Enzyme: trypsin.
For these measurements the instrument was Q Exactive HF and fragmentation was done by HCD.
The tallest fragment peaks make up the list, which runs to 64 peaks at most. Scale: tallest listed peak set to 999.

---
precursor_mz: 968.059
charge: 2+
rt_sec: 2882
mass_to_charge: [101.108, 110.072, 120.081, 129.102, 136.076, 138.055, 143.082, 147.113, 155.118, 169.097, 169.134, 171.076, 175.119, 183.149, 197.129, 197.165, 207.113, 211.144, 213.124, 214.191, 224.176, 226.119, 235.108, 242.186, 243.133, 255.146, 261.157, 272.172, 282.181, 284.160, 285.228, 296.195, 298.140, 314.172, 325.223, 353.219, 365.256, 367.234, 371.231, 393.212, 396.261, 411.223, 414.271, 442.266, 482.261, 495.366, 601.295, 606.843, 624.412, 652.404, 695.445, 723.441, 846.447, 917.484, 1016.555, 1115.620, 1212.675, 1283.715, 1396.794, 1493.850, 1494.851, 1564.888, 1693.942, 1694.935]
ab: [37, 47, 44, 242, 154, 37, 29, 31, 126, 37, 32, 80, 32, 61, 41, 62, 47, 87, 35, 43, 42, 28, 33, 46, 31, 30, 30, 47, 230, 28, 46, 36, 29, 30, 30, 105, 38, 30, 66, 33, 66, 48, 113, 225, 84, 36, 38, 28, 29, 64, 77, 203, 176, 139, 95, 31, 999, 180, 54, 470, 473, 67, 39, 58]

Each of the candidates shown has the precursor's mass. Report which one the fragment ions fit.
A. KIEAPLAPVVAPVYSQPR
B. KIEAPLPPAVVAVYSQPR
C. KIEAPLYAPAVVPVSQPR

Best fit: A

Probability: 99%
Assignments:
y11	1212.68
y14 iso1	1494.85
y14	1493.85
int APL	282.18
b4	442.27
b7	723.44
y12	1283.72
y7	846.45
imm. Y	136.08
y8	917.48
a4	414.27
b3-H2O	353.22
y9	1016.56
int PL	211.14
a7	695.45
y15	1564.89
b3	371.23
b6	652.40
int PL-CO	183.15
y16 iso1	1694.94
y13	1396.79
int IEAP	411.22
y2	272.17
b2	242.19
a2	214.19
b2-H2O	224.18
int PV	197.13
y16	1693.94
int AP	169.10
a1	101.11
int PVV	296.20
int PV-CO	169.13
y1	175.12
int IE	243.13
y10	1115.62
y2-NH3	255.15
int APVV	367.23
int IEA	314.17
a6	624.41
int EAP	298.14
int QP	226.12
y11++	606.84